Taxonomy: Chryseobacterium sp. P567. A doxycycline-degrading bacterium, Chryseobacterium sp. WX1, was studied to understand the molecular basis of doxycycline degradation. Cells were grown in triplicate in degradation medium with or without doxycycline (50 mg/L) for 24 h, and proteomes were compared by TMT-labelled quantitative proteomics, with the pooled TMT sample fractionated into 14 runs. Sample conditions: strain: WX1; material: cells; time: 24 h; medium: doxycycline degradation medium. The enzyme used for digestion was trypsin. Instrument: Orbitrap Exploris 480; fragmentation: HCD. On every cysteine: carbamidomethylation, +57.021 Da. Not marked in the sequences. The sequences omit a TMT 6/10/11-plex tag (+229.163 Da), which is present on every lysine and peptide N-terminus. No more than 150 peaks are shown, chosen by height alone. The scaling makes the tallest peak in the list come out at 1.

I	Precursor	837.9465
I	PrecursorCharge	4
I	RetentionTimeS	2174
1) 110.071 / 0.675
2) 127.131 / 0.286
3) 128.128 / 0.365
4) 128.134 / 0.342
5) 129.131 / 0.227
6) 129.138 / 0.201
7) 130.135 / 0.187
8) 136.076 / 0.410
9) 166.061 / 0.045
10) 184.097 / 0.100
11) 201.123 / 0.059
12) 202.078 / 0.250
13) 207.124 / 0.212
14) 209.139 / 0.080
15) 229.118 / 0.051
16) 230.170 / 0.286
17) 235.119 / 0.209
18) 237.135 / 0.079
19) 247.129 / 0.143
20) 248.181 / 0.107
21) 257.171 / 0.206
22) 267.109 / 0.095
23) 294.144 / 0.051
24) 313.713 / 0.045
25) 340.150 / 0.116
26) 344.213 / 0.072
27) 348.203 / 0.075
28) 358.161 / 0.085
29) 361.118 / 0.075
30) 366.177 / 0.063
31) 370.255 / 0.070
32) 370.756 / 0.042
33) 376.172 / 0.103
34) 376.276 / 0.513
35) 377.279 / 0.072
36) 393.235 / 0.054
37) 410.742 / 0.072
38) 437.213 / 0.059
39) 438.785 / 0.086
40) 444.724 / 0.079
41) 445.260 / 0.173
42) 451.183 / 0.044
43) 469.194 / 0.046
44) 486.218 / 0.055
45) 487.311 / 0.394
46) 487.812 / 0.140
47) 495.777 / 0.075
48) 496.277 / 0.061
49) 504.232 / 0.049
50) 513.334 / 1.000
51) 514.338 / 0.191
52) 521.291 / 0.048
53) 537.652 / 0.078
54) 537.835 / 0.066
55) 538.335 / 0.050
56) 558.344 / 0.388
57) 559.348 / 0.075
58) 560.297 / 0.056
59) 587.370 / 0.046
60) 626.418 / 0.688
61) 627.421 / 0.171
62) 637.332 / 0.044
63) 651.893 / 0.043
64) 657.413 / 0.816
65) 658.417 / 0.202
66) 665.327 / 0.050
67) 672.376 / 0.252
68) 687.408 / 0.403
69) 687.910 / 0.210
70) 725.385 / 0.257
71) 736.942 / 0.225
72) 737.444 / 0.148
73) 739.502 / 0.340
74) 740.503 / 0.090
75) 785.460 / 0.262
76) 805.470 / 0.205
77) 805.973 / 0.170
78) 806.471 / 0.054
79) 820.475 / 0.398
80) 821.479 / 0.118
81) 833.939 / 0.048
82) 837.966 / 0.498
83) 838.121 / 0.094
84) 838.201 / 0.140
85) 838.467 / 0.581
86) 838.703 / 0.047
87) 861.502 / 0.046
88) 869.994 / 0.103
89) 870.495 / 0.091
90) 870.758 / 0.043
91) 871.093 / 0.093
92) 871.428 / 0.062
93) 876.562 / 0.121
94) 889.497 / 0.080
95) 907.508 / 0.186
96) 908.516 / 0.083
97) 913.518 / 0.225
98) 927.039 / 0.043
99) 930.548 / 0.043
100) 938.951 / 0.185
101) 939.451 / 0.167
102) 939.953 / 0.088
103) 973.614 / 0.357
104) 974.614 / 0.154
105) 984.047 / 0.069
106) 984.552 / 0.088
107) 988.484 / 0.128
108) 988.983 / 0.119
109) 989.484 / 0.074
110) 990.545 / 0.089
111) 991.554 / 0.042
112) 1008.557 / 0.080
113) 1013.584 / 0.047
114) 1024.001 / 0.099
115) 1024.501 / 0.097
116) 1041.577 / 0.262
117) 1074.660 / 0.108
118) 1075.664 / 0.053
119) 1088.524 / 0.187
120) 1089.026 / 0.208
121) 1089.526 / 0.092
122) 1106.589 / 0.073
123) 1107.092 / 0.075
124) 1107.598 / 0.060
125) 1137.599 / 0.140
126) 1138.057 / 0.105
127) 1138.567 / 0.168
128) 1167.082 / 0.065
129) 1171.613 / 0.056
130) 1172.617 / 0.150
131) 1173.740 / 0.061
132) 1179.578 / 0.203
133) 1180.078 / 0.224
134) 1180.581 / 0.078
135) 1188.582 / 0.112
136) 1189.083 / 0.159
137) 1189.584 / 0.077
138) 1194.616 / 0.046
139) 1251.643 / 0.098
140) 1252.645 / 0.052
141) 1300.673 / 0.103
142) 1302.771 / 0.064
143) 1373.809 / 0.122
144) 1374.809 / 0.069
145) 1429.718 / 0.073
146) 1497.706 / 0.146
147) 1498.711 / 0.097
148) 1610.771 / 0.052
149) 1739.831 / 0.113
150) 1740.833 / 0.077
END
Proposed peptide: NTIVYSTEGGMDIEHVAEVTPHLIHK (99%)
Elemental formula: C143[13C]8H240N36[15N]2O45S; Intensity explained: 78%; Backbone bonds with an ion: 25 of 25; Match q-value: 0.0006; Precursor neutral mass: 3347.757 Da; Order taken from the database: none
Explained peaks:
  376.276 y1
  513.334 y2
  257.171 y2^2
  626.418 y3
  313.713 y3^2
  739.502 y4
  370.255 y4^2
  876.562 y5
  438.785 y5^2
  973.614 y6
  487.311 y6^2
  1074.660 y7
  537.835 y7^2
  1173.740 y8
  587.370 y8^2
  1302.771 y9
  651.893 y9^2
  1373.809 y10
  687.408 y10^2
  736.942 y11^2
  805.470 y12^2
  869.994 y13^2
  984.047 y15^2
  1106.589 y18^2
  344.213 b1
  445.260 b2
  558.344 b3
  657.413 b4
  820.475 b5
  907.508 b6
  1008.557 b7
  1137.599 b8
  1194.616 b9
  1251.643 b10
  1497.706 b12
  1739.831 b14
  938.951 b15^2
  988.484 b16^2
  1024.001 b17^2
  1088.524 b18^2
  1138.057 b19^2
  1188.582 b20^2
  870.758 b22^3
  889.497 b6-18
  990.545 b7-18
  1179.578 b20-18^2
  201.123 internal VT
  207.124 internal PH-28
  209.139 internal HV-28
  229.118 internal DI
  235.119 internal PH
  237.135 internal HV
  267.109 internal EH
  340.150 internal DIE-18
  348.203 internal PHL
  358.161 internal DIE
  361.118 internal GGMD
  366.177 internal EHV
  437.213 internal EHVA
  110.071 imm H
  136.076 imm Y
  230.170 whole tag
  127.131 reporter ion
  128.128 reporter ion
  128.134 reporter ion
  129.131 reporter ion
  129.138 reporter ion
  130.135 reporter ion
  370.756 y4^2 iso1
  377.279 y1 iso1
  487.812 y6^2 iso1
  514.338 y2 iso1
  538.335 y7^2 iso1
  559.348 b3 iso1
  627.421 y3 iso1
  658.417 b4 iso1
  687.910 y10^2 iso1
  737.444 y11^2 iso1
  740.503 y4 iso1
  805.973 y12^2 iso1
  806.471 y12^2 iso2
  821.479 b5 iso1
  870.495 y13^2 iso1
  871.093 b22^3 iso1
  871.428 b22^3 iso2
  908.516 b6 iso1
  939.451 b15^2 iso1
  939.953 b15^2 iso2
  974.614 y6 iso1
  984.552 y15^2 iso1
  988.983 b16^2 iso1
  989.484 b16^2 iso2
  991.554 b7-18 iso1
  1024.501 b17^2 iso1
  1075.664 y7 iso1
  1089.026 b18^2 iso1
  1089.526 b18^2 iso2
  1107.092 y18^2 iso1
  1107.598 y18^2 iso2
  1138.567 b19^2 iso1
  1180.078 b20-18^2 iso1
  1180.581 b20-18^2 iso2
  1189.083 b20^2 iso1
  1189.584 b20^2 iso2
  1252.645 b10 iso1
  1374.809 y10 iso1
  1498.711 b12 iso1
  1740.833 b14 iso1